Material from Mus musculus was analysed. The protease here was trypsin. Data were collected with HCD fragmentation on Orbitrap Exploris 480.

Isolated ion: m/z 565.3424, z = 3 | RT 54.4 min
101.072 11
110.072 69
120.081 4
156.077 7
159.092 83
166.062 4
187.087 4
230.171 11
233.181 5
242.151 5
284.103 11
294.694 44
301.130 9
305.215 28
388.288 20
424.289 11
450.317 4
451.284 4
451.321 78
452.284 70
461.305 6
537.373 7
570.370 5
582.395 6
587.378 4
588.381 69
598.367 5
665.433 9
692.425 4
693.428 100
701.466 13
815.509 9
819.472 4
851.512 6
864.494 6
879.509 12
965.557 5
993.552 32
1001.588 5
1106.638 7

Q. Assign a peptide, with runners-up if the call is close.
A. [+304.2071]-FIQWNIHK[+304.2071]
Probability: 0.99

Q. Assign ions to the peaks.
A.
451.321: y1
588.381: y2
294.694: y2 2+
701.466: y3
815.509: y4
1001.588: y5
452.284: b1
693.428: b3
879.509: b4
993.552: b5
1106.638: b6
570.370: y2-H2O
424.289: a1
537.373: a2
665.433: a3
851.512: a4
965.557: a5
242.151: internal-IQ
301.130: internal-WN
101.072: immonium Q
110.072: immonium H
120.081: immonium F
159.092: immonium W
305.215: cleaved tag

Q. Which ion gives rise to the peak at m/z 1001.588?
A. The ion observed at m/z 1001.588 is y5. It represents the last 5 residues (WNIHK), charge 1+.

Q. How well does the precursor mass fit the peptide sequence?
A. The theoretical m/z is 565.3393, which gives an error of +5.5 ppm.

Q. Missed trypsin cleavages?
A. Missed cleavages: none.

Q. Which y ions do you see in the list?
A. y1, y2, y3, y4 and y5.